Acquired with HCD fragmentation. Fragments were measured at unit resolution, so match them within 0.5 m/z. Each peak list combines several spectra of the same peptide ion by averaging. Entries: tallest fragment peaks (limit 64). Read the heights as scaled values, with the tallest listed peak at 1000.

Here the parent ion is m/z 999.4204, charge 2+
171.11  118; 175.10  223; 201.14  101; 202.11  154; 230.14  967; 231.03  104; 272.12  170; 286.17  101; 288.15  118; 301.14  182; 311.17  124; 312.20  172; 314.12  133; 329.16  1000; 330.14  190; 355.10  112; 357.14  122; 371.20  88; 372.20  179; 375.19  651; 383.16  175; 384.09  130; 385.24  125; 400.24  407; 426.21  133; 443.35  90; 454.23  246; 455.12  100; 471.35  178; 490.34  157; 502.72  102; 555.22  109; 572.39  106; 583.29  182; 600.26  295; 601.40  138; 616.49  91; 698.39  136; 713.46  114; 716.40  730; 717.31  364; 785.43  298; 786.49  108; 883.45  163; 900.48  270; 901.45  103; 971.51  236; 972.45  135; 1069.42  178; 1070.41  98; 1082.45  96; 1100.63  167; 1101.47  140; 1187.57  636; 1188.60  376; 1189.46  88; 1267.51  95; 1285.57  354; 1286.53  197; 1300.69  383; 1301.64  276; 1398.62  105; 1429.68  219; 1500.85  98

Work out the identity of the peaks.
y1 175.10
y2 288.15
y3 375.19
y4 490.34
y6 716.40
y7 883.45
y9 1069.42
y11 1285.57
y12 1398.62
b2 230.14
b3 329.16
b4 400.24
b5 471.35
b6 600.26
b7 713.46
y6-H2O 698.39
y7-H3PO4 785.43
y8-H3PO4 900.48
y9-H3PO4 971.51
y10-H3PO4 1100.63
y11-H3PO4 1187.57
y11-H2O 1267.51
y12-H3PO4 1300.69
y13-H3PO4 1429.68
y14-H3PO4 1500.85
b3-H2O 311.17
b3-NH3 312.20
b4-NH3 383.16
b5-NH3 454.23
b6-NH3 583.29
a2 202.11
a3 301.14
a4 372.20
a5 443.35
b5-NH3 13C 455.12
b6 13C 601.40
y6 13C 717.31
y7-H3PO4 13C 786.49
y8-H3PO4 13C 901.45
y9-H3PO4 13C 972.45
y9 13C 1070.41
y10-H3PO4 13C 1101.47
y11-H3PO4 13C 1188.60
y11 13C 1286.53
y12-H3PO4 13C 1301.64

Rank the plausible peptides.
NDVAAEISEADS[Phospho]PEDSLR, 99%

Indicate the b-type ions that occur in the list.
b2, b3, b4, b5, b6 and b7.